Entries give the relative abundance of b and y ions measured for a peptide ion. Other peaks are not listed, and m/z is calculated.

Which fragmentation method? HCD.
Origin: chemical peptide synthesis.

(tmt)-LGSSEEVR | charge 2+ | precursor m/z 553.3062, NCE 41
    175.1190|999 y_1
    274.1874|679 y_2
    343.2543|60 b_1
    400.2757|70 b_2
    403.2299|80 y_3
    487.3078|130 b_3
    574.3398|170 b_4
    619.3046|70 y_5
    703.3824|310 b_5
    763.3581|190 y_7
    832.4250|360 b_6

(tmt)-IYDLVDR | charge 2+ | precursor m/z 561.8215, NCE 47
    175.1190|979 y_1
    290.1459|90 y_2
    343.2543|250 b_1
    389.2143|40 y_3
    502.2984|450 y_4
    506.3176|130 b_2
    617.3253|40 y_5
    621.3445|999 b_3
    734.4286|140 b_4
    780.3887|70 y_6

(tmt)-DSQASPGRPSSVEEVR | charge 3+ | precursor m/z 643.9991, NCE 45
    175.1190|979 y_1
    274.1874|999 y_2
    345.1971|360 b_1
    403.2299|170 y_3
    432.2292|250 b_2
    514.7698|80 b_8^2
    560.2878|659 b_3
    563.2961|10 b_9^2
    606.8121|50 b_10^2
    631.3249|450 b_4
    650.3282|100 b_11^2
    685.8548|120 y_13^2
    699.8624|40 b_12^2
    718.3569|420 b_5
    749.8840|20 y_14^2
    764.3837|90 b_13^2
    793.4001|60 y_15^2
    805.4050|130 y_7
    815.4097|90 b_6
    828.9050|20 b_14^2
    872.4312|60 b_7
    878.4391|10 b_15^2
    902.4578|380 y_8

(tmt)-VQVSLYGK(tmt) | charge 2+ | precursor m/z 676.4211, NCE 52
    329.2386|999 b_1
    376.2757|140 y_1
    433.2972|240 y_2
    457.2972|839 b_2
    556.3656|220 b_3
    596.3605|130 y_3
    643.3976|220 b_4
    709.4446|30 y_4
    756.4817|20 b_5
    796.4766|40 y_5
    895.5450|10 y_6

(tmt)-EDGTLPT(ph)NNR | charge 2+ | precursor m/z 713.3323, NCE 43
    175.1190|999 y_1
    289.1619|90 y_2
    359.2128|300 b_1
    403.2048|140 y_3
    474.2397|549 b_2
    531.2612|240 b_3
    632.3089|869 b_4
    745.3929|400 b_5

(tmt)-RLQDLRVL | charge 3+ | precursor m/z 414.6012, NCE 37
    132.1019|110 y_1
    193.6393|130 b_1^2
    194.1394|20 y_3^2
    231.1703|60 y_2
    250.1813|20 b_2^2
    314.2106|90 b_3^2
    371.7241|999 b_4^2
    372.2242|340 y_6^2
    386.2713|20 b_1
    387.2714|400 y_3
    428.2661|150 b_5^2
    428.7662|70 y_7^2
    499.3554|140 b_2
    500.3555|579 y_4
    506.3167|10 b_6^2
    615.3824|160 y_5
    627.4139|10 b_3
    742.4409|40 b_4
    743.4410|70 y_6
    855.5250|30 b_5
    856.5251|50 y_7

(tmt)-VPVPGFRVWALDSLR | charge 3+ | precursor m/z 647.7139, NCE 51
    175.1190|939 y_1
    288.2030|100 y_2
    329.2386|999 b_1
    375.2350|759 y_3
    426.2914|170 b_2
    490.2620|60 y_4
    491.8054|30 b_7^2
    525.3598|310 b_3
    558.3196|10 y_9^2
    603.3461|60 y_5
    634.3793|20 b_9^2
    669.8978|10 b_10^2
    674.3832|110 y_6
    679.4340|60 b_5
    708.8909|20 y_12^2
    783.9533|10 b_12^2
    806.9515|10 y_14^2
    860.4625|110 y_7
    959.5309|60 y_8

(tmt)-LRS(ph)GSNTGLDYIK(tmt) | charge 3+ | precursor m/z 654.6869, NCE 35
    250.1813|70 b_2^2
    333.6805|160 b_3^2
    343.2543|50 b_1
    376.2757|999 y_1
    405.7072|40 b_5^2
    462.7287|150 b_6^2
    489.3598|539 y_2
    499.3554|30 b_2
    513.2526|30 b_7^2
    541.7633|150 b_8^2
    598.3053|200 b_9^2
    652.4232|669 y_3
    655.8188|340 b_10^2
    723.3752|30 b_4
    737.3505|60 b_11^2
    767.4501|400 y_4
    880.5341|90 y_5
    937.5556|110 y_6
    1038.6033|40 y_7
    1152.6462|50 y_8
    1296.6997|20 y_10

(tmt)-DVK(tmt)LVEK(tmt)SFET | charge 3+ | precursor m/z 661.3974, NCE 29
    120.0655|53 y_1
    345.1971|842 b_1
    401.2654|578 b_3^2
    457.8074|736 b_4^2
    507.3416|999 b_5^2
    571.8629|631 b_6^2
    769.9633|79 y_9^2
    794.0079|26 b_8^2
    819.4976|289 y_10^2
    840.4664|131 y_5
    969.5090|158 y_6
    1068.5775|79 y_7
    1181.6615|53 y_8

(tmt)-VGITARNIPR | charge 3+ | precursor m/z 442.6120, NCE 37
    136.5895|10 y_2^2
    175.1190|569 y_1
    272.1717|519 y_2
    328.2036|20 y_5^2
    329.2386|190 b_1
    363.7221|80 y_6^2
    385.2558|230 y_3
    386.2601|999 b_2
    414.2687|480 b_6^2
    470.7880|80 y_8^2
    471.2901|829 b_7^2
    499.2987|679 y_4
    499.3441|350 b_3
    527.8322|210 b_8^2
    600.3918|400 b_4
    655.3998|20 y_5
    671.4290|150 b_5
    726.4370|60 y_6
    827.4846|40 y_7
    940.5687|20 y_8
    941.5730|20 b_7
    997.5901|50 y_9